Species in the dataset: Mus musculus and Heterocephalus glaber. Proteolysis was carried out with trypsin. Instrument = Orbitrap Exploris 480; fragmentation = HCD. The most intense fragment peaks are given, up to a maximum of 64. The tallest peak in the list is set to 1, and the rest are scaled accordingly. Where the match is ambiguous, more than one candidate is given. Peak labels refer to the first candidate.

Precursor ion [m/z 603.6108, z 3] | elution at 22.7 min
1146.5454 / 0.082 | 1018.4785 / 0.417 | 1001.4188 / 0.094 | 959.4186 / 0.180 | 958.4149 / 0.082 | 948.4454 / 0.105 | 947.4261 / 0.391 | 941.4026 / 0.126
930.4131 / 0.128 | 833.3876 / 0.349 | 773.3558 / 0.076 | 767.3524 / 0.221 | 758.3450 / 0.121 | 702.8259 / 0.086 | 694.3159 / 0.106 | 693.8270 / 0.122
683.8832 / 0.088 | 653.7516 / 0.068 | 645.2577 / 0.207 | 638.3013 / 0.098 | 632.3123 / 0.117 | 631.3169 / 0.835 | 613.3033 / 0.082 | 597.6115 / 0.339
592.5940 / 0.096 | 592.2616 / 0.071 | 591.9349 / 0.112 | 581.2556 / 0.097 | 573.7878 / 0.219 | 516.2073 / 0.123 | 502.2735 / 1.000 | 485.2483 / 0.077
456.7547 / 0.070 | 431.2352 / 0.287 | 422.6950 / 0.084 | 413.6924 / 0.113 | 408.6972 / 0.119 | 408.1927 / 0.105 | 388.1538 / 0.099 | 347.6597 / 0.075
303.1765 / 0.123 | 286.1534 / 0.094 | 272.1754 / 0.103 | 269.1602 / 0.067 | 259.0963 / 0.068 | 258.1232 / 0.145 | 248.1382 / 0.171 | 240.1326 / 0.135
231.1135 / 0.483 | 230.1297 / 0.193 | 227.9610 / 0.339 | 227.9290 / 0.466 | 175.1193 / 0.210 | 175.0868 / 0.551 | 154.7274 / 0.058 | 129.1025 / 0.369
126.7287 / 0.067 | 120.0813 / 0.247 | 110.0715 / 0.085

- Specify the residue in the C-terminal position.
  Arginine, R.

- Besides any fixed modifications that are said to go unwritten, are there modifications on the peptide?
  Yes. Reportable: oxidation on W9.

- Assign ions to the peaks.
  175.1193 y1
303.1765 y2
431.2352 y3
502.2735 y4
631.3169 y5
833.3876 y6
947.4261 y7
1018.4785 y8
1146.5454 y9
573.7878 y9++
638.3013 y10++
702.8259 y11++
767.3524 y12++
286.1534 y2-NH3
485.2483 y4-NH3
613.3033 y5-H2O
408.1927 y6-H2O++
930.4131 y7-NH3
693.8270 y11-H2O++
694.3159 y11-NH3++
758.3450 y12-H2O++
258.1232 b2-H2O
388.1538 b3-NH3
516.2073 b4-H2O
645.2577 b5-H2O
773.3558 b6-H2O
422.6950 b7-H2O++
958.4149 b8-H2O
959.4186 b8-NH3
581.2556 b9-NH3++
248.1382 a2
597.6115 precursor-H2O+++
120.0813 Imm-F

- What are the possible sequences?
  QFEEEKANW(+15.99)EAQQR
Conf.: highly likely, 90%

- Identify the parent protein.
  Septin-7 (Septin7, O55131, Mus musculus), residues 402 to 415 (shared; other genes: 2).

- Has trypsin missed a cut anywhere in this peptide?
  The enzyme failed to cut after K6, giving a count of 1.

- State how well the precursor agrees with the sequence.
  Theoretical m/z = 603.6115, thus error = -1.1 ppm.

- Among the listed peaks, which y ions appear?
  y1, y2, y3, y4, y5, y6, y7, y8, y9, y10, y11 and y12.